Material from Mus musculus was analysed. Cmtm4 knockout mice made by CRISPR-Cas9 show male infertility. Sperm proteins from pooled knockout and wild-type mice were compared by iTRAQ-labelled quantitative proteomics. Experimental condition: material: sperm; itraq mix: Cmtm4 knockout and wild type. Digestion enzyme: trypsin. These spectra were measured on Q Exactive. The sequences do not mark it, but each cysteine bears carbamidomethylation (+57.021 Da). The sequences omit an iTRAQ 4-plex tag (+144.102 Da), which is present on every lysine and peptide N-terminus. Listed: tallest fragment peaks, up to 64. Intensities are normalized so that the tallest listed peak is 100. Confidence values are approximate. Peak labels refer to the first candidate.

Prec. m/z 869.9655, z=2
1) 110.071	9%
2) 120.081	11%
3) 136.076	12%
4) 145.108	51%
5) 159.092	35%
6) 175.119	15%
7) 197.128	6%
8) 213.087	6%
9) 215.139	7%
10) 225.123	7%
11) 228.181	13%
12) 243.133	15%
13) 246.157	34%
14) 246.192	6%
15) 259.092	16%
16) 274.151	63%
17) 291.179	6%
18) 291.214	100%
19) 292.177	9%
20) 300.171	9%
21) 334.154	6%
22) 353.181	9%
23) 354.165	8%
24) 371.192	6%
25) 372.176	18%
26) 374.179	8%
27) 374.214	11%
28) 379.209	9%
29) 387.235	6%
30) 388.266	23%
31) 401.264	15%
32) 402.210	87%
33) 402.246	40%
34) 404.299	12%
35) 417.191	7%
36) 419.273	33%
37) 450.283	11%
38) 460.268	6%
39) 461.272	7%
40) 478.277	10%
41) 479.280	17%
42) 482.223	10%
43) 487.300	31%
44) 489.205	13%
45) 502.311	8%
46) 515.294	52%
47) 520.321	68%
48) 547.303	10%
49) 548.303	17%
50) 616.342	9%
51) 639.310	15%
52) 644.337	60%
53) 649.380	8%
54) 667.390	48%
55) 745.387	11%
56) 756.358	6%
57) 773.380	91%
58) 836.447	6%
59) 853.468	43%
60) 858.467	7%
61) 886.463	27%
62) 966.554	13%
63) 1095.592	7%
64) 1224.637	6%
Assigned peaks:
m/z 120.081: imm. F
m/z 145.108: intact tag
m/z 159.092: imm. W
m/z 215.139: internal-LE-CO
m/z 225.123: internal-LE-H2O
m/z 243.133: internal-LE
m/z 246.157: a1
m/z 259.092: internal-EE
m/z 274.151: b1
m/z 291.214: y1
m/z 300.171: internal-IW
m/z 334.154: internal-WF
m/z 353.181: internal-QLE-H2O
m/z 354.165: internal-LEE-H2O
m/z 371.192: internal-QLE
m/z 372.176: internal-LEE
m/z 374.214: a2
m/z 401.264: y2-H2O
m/z 402.210: b2
m/z 402.246: y2-NH3
m/z 419.273: y2
m/z 487.300: a3
m/z 502.311: y3-H2O
m/z 515.294: b3
m/z 520.321: y3
m/z 548.303: y7^2
m/z 616.342: a4
m/z 644.337: b4
m/z 649.380: y4-H2O
m/z 667.390: y4
m/z 745.387: a5
m/z 756.358: b5-NH3
m/z 773.380: b5
m/z 836.447: y5-NH3
m/z 853.468: y5
m/z 858.467: a6
m/z 886.463: b6
m/z 966.554: y6
m/z 1095.592: y7
m/z 1224.637: y8
Interpretation: EQLEEIWFTQK 99%
Modified residues: only the fixed ones
Share of listed intensity explained: 82%
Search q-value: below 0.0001
Protein match: RIB43A-like with coiled-coils protein 2 (Ribc2, Q9D4Q1)